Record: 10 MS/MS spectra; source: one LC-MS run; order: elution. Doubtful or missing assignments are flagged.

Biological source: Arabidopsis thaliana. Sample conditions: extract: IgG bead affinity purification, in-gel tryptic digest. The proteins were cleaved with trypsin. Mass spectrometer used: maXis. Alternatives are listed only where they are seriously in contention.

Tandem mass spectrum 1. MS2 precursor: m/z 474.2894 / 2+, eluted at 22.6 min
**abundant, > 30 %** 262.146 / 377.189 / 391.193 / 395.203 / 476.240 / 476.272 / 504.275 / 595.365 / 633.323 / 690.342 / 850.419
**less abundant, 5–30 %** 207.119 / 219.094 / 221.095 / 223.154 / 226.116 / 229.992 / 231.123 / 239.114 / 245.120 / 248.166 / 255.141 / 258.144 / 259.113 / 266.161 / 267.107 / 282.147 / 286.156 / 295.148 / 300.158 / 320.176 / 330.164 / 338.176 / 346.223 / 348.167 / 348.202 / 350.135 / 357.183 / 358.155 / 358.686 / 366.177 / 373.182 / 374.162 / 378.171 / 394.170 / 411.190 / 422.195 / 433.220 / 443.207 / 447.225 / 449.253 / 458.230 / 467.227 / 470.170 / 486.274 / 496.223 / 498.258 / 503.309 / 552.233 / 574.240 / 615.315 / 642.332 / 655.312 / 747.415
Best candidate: unassigned

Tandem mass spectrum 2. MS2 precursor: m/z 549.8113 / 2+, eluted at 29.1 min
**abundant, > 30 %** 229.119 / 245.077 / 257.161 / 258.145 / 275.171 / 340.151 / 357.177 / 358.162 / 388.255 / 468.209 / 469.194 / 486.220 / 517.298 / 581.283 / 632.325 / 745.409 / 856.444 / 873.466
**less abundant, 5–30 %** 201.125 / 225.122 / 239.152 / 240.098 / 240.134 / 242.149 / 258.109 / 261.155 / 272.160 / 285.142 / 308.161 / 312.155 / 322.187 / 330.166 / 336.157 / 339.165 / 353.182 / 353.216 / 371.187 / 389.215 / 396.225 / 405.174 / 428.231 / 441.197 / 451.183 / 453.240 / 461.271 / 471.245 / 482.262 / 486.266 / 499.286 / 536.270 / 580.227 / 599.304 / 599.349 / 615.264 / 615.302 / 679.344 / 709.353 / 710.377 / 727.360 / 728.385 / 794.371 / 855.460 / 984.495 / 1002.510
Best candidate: SALVEPLNQK 80%
Assigned peaks: 275.171 (y2) | 389.215 (y3) | 599.349 (y5) | 728.385 (y6) | 272.160 (b3) | 257.161 (y2-18) | 258.145 (y2-17) | 710.377 (y6-18) | 353.216 (b4-18) | 482.262 (b5-18)

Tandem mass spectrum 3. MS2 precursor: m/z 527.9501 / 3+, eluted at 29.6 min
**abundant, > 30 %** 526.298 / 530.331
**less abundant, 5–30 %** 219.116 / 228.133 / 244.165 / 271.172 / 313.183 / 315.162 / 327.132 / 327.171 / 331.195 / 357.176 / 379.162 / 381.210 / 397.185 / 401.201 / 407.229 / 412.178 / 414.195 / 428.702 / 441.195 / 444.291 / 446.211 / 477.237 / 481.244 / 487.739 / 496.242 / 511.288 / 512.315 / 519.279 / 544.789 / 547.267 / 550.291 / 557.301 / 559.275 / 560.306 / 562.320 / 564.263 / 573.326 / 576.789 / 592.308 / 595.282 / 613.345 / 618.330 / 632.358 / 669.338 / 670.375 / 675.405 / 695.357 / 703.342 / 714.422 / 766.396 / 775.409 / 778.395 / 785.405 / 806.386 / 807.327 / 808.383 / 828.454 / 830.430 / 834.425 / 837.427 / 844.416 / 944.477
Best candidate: TIEKPVEDPSELPK 65%
Assigned peaks: 244.165 (y2) | 573.326 (y5) | 670.375 (y6) | 785.405 (y7) | 547.267 (y10-17(2+)) | 228.133 (b4-17(2+))

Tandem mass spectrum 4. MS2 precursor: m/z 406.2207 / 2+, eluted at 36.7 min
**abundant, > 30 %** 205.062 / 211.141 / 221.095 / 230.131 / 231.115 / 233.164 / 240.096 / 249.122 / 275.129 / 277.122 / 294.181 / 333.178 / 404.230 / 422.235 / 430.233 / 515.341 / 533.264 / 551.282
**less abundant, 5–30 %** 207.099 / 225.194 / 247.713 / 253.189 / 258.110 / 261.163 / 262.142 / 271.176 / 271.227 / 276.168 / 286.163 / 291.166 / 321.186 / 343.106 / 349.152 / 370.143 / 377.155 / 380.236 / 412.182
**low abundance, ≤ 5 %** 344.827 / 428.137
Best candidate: not identified

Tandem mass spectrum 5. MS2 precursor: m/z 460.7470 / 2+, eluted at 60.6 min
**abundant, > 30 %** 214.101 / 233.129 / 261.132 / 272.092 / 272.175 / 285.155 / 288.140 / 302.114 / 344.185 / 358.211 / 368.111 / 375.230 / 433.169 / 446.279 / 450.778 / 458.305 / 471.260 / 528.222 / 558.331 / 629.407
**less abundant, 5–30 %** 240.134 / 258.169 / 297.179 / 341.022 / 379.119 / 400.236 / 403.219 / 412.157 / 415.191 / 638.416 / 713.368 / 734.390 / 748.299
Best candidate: unassigned

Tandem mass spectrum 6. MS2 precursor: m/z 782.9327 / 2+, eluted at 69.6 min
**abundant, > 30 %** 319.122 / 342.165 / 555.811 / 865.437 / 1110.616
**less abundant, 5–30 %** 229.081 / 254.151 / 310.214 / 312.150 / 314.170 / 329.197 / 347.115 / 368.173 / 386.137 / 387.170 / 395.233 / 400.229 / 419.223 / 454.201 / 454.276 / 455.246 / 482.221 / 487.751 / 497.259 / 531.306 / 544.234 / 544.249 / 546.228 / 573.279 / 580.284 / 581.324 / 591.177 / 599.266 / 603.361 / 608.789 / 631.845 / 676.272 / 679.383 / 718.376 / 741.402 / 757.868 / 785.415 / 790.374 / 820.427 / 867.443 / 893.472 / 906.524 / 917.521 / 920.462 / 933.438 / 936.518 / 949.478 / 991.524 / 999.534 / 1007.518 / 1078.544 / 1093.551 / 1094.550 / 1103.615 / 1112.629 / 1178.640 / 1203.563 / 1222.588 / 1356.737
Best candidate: [Acetyl]-ADLLPPLTAAQVDAK 30%
Assigned peaks: 1110.616 (y11) | 555.811 (y11(2+)) | 229.081 (b2) | 342.165 (b3) | 455.246 (b4) | 785.415 (y8-18) | 314.170 (a3)

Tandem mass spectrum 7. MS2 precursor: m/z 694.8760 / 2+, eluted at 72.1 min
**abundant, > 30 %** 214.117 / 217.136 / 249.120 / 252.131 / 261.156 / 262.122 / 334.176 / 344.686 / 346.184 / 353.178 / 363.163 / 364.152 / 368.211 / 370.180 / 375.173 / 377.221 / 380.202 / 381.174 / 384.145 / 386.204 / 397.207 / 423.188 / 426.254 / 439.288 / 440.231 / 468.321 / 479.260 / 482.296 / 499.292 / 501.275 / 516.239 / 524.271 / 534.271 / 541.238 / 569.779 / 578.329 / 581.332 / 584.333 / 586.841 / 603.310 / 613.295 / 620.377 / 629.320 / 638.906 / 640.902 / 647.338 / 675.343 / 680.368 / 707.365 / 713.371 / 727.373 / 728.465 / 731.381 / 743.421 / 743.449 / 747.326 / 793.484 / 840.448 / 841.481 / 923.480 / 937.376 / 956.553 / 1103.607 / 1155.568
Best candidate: no peptide assigned

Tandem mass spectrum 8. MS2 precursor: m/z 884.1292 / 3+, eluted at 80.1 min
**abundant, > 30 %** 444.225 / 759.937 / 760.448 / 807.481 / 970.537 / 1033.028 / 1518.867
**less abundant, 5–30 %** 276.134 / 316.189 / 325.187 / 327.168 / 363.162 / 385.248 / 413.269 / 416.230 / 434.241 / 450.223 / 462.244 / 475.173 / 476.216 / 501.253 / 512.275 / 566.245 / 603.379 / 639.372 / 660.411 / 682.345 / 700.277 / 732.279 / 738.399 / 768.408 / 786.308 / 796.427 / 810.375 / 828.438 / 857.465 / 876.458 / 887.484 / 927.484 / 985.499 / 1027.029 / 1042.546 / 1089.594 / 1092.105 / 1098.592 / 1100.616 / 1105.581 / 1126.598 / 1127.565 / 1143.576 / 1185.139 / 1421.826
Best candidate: no confident match

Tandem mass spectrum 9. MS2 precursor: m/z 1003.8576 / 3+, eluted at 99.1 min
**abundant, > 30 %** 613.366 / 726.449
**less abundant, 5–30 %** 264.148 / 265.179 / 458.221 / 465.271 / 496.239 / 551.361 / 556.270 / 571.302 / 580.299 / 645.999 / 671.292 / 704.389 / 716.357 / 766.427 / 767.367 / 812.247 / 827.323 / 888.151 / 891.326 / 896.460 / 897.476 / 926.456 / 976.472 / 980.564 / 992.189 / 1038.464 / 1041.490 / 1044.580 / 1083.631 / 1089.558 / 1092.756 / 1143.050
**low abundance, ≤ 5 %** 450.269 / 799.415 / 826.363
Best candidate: YGAAQGLSEVIAALGTDYFENILPDLIR 60%
Assigned peaks: 613.366 (y5) | 726.449 (y6) | 976.472 (b10) | 1089.558 (b11)

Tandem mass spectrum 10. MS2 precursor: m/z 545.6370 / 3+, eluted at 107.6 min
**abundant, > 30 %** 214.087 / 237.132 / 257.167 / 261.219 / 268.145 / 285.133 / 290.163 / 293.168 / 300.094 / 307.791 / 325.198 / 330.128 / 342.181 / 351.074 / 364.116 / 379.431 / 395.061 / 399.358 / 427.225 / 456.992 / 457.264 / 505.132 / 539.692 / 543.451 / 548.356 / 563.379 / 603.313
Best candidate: unknown